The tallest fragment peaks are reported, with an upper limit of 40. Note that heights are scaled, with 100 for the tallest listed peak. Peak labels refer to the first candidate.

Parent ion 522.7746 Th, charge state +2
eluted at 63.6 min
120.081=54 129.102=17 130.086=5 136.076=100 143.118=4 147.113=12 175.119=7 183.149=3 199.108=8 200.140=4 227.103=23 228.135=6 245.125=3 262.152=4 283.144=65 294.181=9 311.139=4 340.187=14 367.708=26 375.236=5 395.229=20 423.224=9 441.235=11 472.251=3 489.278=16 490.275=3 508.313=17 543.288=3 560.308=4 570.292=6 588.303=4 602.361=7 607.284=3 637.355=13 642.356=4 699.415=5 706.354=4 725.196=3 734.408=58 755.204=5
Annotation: 147.113 = y(1)+ | 294.181 = y(2)+ | 395.229 = y(3)+ | 508.313 = y(4)+ | 637.355 = y(5)+ | 734.408 = y(6)+ | 367.708 = y(6)++ | 311.139 = b(2)+ | 129.102 = y(1)-H2O+ | 130.086 = y(1)-NH3+ | 283.144 = a(2)+ | 199.108 = int PE-CO | 227.103 = int PE | 340.187 = int PEI | 441.235 = int PEIT | 588.303 = int PEITF | 120.081 = Imm-F | 136.076 = Imm-Y
ID: YFPEITFK, 99%
Modified residues: none | Elemental formula: C53H73N9O13 | Mass error: +1.8 ppm | Backbone bonds with an ion: 6 of 7 | Protein: Ribosome-binding factor A (rbfA, A0A857DHW8) | Position in protein: 86-93 | Observed mass: 1043.535 Da | Order not fixed by the main ion series: Y1-F2

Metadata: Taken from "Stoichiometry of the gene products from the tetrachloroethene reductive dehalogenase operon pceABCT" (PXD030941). The sample analysed here came from Dehalobacter restrictus. The proteins underwent trypsin digestion. The spectra come from Orbitrap Exploris 480, and fragmentation was by HCD.